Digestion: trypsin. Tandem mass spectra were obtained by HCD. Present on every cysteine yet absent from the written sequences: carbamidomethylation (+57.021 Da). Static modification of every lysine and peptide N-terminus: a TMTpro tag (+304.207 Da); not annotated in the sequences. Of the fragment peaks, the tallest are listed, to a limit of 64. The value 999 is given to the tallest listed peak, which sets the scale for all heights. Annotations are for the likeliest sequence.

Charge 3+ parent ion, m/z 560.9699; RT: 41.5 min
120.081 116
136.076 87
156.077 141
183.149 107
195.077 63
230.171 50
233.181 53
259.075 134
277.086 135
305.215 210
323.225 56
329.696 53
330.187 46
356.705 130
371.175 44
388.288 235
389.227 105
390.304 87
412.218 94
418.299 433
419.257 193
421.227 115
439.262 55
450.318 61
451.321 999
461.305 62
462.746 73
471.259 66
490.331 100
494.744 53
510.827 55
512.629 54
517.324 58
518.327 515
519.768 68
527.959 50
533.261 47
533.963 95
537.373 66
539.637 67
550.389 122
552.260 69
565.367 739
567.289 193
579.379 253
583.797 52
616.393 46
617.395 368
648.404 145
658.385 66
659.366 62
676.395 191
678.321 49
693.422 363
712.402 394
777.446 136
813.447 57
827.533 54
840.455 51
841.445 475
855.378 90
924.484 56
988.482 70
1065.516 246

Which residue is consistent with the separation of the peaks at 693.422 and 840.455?
Observed 147.033, residue mass 147.035, matched to methionine (M) with oxidation.

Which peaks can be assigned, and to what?
y1 451.32; b2 565.37; b4 841.45; b1 418.30; b3 712.40; y3 693.42; y2 579.38; intact tag 305.22; y3-NH3 676.40; b3-CH4SO 648.40; b4-CH4SO 777.45; int(M(+15.99)E) 277.09; int(M(+15.99)E-H2O) 259.08; F immonium 120.08; y4-NH3²⁺ 412.22; a1 390.30; b5 988.48; precursor-CH4SO³⁺ 539.64; a2 537.37; a4 813.45; b5-CH4SO 924.48; y4 840.46

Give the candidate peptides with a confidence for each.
{"LFM(+15.99)EM(+15.99)NQK": 0.99}

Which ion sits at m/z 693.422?
For m/z 693.422, the assignment is y3: the last 3 residues (NQK), charge 1+.

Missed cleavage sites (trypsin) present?
Zero.